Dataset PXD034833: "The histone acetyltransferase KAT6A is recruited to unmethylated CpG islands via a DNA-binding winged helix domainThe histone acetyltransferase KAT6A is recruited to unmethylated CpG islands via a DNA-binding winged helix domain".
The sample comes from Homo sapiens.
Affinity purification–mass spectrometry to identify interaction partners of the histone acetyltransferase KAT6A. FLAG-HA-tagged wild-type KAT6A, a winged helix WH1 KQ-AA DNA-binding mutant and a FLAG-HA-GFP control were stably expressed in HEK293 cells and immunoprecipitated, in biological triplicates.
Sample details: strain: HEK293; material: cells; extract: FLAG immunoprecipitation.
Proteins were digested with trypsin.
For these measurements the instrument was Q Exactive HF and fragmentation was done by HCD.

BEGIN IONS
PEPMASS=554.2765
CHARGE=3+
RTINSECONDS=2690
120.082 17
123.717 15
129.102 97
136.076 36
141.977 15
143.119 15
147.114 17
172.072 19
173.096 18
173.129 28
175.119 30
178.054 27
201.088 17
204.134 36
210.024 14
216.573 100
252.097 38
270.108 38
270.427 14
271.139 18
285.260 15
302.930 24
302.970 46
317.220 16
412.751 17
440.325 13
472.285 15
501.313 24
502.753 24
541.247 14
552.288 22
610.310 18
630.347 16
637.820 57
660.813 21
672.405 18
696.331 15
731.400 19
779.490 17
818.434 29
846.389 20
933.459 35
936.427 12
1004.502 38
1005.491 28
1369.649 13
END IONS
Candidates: {"[Acetyl]-ASSVGNVADSTEPTKR": "99%"}
Mods: acetylation on the N-terminus; Mass error: +0.8 ppm; Protein's organism: Homo sapiens; Measured neutral mass: 1659.808 Da; Residues the ladder does not order: A1-S2, S3-V4, G5-N6, P13-K15
Ion assignments:
y1	175.119
y4	501.313
y5	630.347
y6	731.400
y7	818.434
y8	933.459
y9	1004.502
y9(2+)	502.753
y10(2+)	552.288
y12(2+)	637.820
b2	201.088
b3-H2O	270.108
internal VGN	271.139